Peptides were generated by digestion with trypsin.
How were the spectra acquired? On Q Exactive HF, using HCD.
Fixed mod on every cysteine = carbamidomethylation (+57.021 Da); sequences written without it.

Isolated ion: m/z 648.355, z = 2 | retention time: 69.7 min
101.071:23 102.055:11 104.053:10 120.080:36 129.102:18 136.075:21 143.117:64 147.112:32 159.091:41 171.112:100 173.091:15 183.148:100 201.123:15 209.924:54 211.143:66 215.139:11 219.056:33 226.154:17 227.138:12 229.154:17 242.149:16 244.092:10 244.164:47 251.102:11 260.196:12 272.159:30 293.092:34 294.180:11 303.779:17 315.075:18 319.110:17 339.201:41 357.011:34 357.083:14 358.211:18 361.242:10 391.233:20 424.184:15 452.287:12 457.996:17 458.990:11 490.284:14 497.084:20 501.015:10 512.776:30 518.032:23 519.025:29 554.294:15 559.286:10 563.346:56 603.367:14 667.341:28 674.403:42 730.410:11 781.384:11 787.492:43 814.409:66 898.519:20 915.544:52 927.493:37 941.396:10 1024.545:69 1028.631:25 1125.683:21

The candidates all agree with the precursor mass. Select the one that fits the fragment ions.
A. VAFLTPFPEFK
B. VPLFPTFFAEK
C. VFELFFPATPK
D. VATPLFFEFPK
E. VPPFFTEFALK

It is D, VATPLFFEFPK.

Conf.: secure
Marked peaks:
imm(E): 102.055
imm(F): 120.080
y1-H2O: 129.102
a2: 143.117
y1: 147.112
b2: 171.112
y2-H2O: 226.154
y2-NH3: 227.138
y2: 244.164
b3: 272.159
internal PLF: 358.211
y3: 391.233
internal FFE: 424.184
y8 2+: 512.776
y9-H2O 2+: 554.294
y5: 667.341
internal PLFFEF: 781.384
y6: 814.409
y7: 927.493
y8: 1024.545